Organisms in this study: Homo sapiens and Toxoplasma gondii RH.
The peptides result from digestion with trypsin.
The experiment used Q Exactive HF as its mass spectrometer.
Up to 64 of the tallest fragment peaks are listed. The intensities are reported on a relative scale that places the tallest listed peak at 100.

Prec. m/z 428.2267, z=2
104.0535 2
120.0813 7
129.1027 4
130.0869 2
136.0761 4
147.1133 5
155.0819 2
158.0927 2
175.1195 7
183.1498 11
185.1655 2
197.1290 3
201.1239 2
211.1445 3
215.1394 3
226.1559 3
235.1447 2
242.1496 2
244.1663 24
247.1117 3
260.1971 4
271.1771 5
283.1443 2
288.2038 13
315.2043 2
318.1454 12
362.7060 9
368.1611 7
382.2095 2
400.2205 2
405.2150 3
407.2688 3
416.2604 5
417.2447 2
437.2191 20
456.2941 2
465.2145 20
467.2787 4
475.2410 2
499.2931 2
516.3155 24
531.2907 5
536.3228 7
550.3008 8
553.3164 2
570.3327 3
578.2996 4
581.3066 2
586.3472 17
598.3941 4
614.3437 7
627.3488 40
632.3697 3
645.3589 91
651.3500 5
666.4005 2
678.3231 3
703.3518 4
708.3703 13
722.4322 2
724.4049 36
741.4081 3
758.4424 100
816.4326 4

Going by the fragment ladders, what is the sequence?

Since the precursor at m/z 428.2267 has charge 2+, its neutral mass is 854.439 Da.

y series, C-terminal end first, starting from the mass of water plus a proton (19.018):
y1 147.1133: +128.0955 = K
y2 260.1971: +113.0838 = L/I
y3 407.2688: +147.0717 = F
y4 570.3327: +163.0639 = Y
y5 627.3488: +57.0161 = G
y6 724.4049: +97.0561 = P
From the final y ion to the full peptide (MH+): 131.04 = M

Assigned peptide MPGYFIK, theoretical mass 854.436 Da. Note that the steps do not separate L from I.

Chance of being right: 0.99
Identified fragments:
* 104.0535 = immonium M
* 120.0813 = immonium F
* 129.1027 = y1-H2O
* 130.0869 = y1-NH3
* 136.0761 = immonium Y
* 147.1133 = y1
* 260.1971 = y2
* 362.7060 = y6++
* 407.2688 = y3
* 570.3327 = y4
* 627.3488 = y5
* 724.4049 = y6